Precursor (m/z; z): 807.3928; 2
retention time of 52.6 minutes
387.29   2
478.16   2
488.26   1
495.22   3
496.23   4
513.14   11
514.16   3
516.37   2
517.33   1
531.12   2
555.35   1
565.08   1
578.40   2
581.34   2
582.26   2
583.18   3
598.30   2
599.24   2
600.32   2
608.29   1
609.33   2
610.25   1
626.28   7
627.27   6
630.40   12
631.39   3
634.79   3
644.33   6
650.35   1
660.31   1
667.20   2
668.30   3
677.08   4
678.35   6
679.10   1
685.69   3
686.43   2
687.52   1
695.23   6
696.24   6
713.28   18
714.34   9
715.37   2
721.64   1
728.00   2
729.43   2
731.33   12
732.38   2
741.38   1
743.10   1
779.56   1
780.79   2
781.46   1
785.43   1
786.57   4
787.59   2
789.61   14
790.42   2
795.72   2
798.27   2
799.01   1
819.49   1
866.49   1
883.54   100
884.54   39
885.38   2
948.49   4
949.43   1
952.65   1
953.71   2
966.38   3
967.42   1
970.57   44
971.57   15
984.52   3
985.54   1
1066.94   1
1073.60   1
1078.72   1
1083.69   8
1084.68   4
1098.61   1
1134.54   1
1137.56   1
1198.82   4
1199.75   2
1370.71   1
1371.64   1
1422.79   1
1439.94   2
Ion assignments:
516.37	y4
630.40	y5 +N
786.57	y7 +GV
883.54	y8 +P
970.57	y9 +S
1083.69	y10 +L
1198.82	y11 +D
644.33	b6
731.33	b7 +S
984.52	b10 +PGV
513.14	b5-H2O
626.28	b6-H2O
713.28	b7-H2O
966.38	b10-H2O
631.39	y5 isotope
732.38	b7 isotope
787.59	y7 isotope
884.54	y8 isotope
971.57	y9 isotope
985.54	b10 isotope
1084.68	y10 isotope
1199.75	y11 isotope
Interpretation: ENGDDLSPGVNELVR
Posterior probability: 0.99
Also possible: none
Modifications: none; Chemical formula: C66H108N20O27; Theoretical neutral mass: 1612.7693 Da; Precursor mass error: +1.1 ppm; Matched intensity: 66%; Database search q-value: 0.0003; Protein's organism: Clostridioides difficile; Observed mass: 1612.771 Da; Order not fixed by the main ion series: E1-D4, G9-V10, E12-R15

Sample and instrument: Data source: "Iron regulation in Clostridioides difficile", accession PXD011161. The biological source of the sample is Clostridioides difficile 050-P50-2011. The study examines how Clostridioides difficile adapts to iron limitation and what role the ferric uptake regulator Fur plays, using transcriptomics, proteomics and metabolomics. Wild type and a fur mutant were grown in minimal medium with low (0.2 µM) or high (15 µM) iron and harvested in exponential phase. Recorded for this sample: material: cells (cytoplasmic proteome); genotype: wild type; treatment: high iron; dose: 15 µM iron; time: exponential growth phase; medium: Clostridium difficile minimal medium (CDMM). Proteolysis: trypsin. MS instrument: LTQ Orbitrap Elite | fragmentation: CID. Fragment tolerance: 0.5 m/z.